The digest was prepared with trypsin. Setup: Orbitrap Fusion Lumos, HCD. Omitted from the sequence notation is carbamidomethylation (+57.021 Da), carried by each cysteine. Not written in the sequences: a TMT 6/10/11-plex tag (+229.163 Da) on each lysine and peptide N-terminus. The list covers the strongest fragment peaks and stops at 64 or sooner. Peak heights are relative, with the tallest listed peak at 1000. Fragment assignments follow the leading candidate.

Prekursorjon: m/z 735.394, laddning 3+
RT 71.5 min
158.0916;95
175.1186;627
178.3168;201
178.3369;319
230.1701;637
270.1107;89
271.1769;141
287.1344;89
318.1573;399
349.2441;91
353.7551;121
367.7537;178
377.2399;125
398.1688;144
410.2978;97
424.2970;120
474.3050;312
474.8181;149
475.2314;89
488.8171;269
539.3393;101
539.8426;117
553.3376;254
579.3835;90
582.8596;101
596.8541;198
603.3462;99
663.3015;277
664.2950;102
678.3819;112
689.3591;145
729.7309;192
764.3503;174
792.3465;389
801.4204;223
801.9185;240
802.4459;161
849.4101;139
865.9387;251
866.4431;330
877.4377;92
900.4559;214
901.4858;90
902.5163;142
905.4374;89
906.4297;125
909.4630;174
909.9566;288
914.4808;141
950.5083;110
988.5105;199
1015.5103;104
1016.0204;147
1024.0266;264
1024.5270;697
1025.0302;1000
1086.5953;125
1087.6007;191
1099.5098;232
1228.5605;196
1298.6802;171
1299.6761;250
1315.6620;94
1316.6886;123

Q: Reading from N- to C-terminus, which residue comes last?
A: R, arginine.

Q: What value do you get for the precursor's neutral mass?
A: The expression (m/z − 1.00728) × 3 evaluates to 2203.160 Da.

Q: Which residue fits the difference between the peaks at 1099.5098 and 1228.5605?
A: The interval measures 129.0507 and matches glutamate (E), residue mass 129.0426.

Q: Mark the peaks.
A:
* 175.1186 = y1
* 474.3050 = y4
* 603.3462 = y5
* 849.4101 = y7
* 1099.5098 = y9
* 1228.5605 = y10
* 914.4808 = y13++
* 377.2399 = b1
* 367.7537 = b2++
* 424.2970 = b3++
* 488.8171 = b4++
* 553.3376 = b5++
* 596.8541 = b6++
* 678.3819 = b7++
* 801.4204 = b9++
* 865.9387 = b10++
* 909.4630 = b11++
* 158.0916 = y1-NH3
* 271.1769 = y2-NH3
* 900.4559 = b11-H2O++
* 349.2441 = a1
* 729.7309 = p-NH3+++
* 230.1701 = intact tag
* 801.9185 = b9++ isotope
* 866.4431 = b10++ isotope
* 909.9566 = b11++ isotope

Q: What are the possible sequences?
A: FKLEESYDMESVLR (99%)

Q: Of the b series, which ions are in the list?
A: b1, b2, b3, b4, b5, b6, b7, b9, b10 and b11.

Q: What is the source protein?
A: Serpin B6 (SERPINB6, P35237), residues 274 to 287.